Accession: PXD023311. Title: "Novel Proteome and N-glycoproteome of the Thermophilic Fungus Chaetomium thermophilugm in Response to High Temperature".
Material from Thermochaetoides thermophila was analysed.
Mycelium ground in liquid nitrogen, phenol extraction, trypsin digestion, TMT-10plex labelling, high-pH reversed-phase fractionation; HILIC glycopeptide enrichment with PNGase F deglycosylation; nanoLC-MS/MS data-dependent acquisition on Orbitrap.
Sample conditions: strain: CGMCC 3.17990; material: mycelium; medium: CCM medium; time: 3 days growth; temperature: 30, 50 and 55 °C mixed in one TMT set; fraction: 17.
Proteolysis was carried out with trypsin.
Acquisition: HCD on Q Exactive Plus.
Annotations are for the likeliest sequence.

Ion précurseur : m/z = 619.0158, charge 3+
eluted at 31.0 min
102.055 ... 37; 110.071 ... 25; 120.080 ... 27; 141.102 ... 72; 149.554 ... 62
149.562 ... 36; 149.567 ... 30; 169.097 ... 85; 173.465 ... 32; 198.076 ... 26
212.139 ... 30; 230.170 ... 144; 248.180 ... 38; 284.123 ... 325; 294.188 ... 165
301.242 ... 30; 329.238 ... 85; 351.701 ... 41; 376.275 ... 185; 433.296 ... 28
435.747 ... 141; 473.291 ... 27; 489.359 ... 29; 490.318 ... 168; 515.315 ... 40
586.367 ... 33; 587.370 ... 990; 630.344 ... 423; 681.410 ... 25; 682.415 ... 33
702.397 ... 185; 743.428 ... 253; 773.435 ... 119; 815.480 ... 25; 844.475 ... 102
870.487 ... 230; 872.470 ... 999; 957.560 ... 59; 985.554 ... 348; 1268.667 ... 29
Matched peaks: [(376.28, "y1"), (490.32, "y2"), (587.37, "y3"), (294.19, "y3^2+"), (702.40, "y4"), (351.70, "y4^2+"), (773.44, "y5"), (870.49, "y6"), (435.75, "y6^2+"), (329.24, "b1"), (515.32, "b2"), (630.34, "b3"), (743.43, "b4"), (872.47, "b5"), (985.55, "b6"), (1268.67, "b9"), (473.29, "y2-17"), (301.24, "a1"), (844.48, "a5"), (957.56, "a6"), (141.10, "int(PA-28)"), (169.10, "int(PA)"), (284.12, "int(PAD)"), (102.06, "Imm-E"), (230.17, "cleaved tag")]
Best candidate: (tmt)-VWDIELPADPNK(tmt)
Assignment confidence: 0.99
PTMs: a TMT 6/10/11-plex tag on the N-terminus and a TMT 6/10/11-plex tag on K12 | Chemical formula: C80[13C]8H137N17[15N]2O24 | Calculated mass: 1854.0293 Da | Mass error: -2.0 ppm | Intensity explained: 92% | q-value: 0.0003 | Residues whose order the peaks leave open: none